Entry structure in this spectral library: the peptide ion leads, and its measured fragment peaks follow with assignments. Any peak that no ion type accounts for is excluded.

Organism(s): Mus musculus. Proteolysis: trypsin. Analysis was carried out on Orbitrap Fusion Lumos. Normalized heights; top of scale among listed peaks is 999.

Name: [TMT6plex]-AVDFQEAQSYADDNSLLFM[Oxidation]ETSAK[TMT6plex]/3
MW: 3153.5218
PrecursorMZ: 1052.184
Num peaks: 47
120.08 287 imm(F)
136.08 375 imm(Y)
187.07 52 internal AD
198.09 68 internal QS-H2O
200.10 63 internal AQ
201.12 68 internal SL
202.08 78 internal NS
216.10 48 internal QS
223.11 93 internal SY-CO
230.17 629 tag ion
235.11 49 internal YA
251.10 95 internal SY
261.16 45 internal LF
273.21 105 a_1
277.09 55 internal M[Oxidation]E
295.11 66 internal FM[Oxidation]
299.10 70 internal DNS-H2O
301.21 239 b_1
317.11 70 internal DNS
329.15 48 internal QEA
372.28 72 a_2
376.28 653 y_1
400.28 235 b_2
447.31 336 y_2
515.30 999 b_3
534.35 400 y_3
617.38 54 y_4-H2O
635.39 375 y_4
662.37 410 b_4
746.43 99 y_5-H2O
762.44 159 a_5
764.44 241 y_5
790.43 600 b_5
847.47 276 y_6-CH4SO
891.48 126 a_6
911.47 62 y_6
919.47 753 b_6
962.51 80 a_7
990.51 455 b_7
994.54 336 y_7-CH4SO
1058.54 70 y_7
1107.62 159 y_8-CH4SO
1118.57 327 b_8
1187.59 142 b_9-H2O
1205.60 104 b_9
1220.70 62 y_9-CH4SO
1368.66 63 b_10
ID confidence: secure

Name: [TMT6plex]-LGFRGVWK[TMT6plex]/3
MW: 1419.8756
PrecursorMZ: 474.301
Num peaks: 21
120.08 221 imm(F)
159.09 269 imm(W)
230.17 999 tag ion
273.17 95 y_2-NH3++
315.26 92 a_1
343.26 131 b_1
352.23 75 b_4++
359.73 41 y_4++
372.22 54 b_5-NH3++
376.28 510 y_1
400.28 225 b_2
519.35 111 a_3
539.82 75 y_7++
547.35 146 b_3
562.36 472 y_2
661.42 86 y_3
686.42 141 b_4-NH3
718.45 180 y_4
743.44 303 b_5-NH3
842.51 61 b_6-NH3
857.52 41 y_5-NH3
ID confidence: secure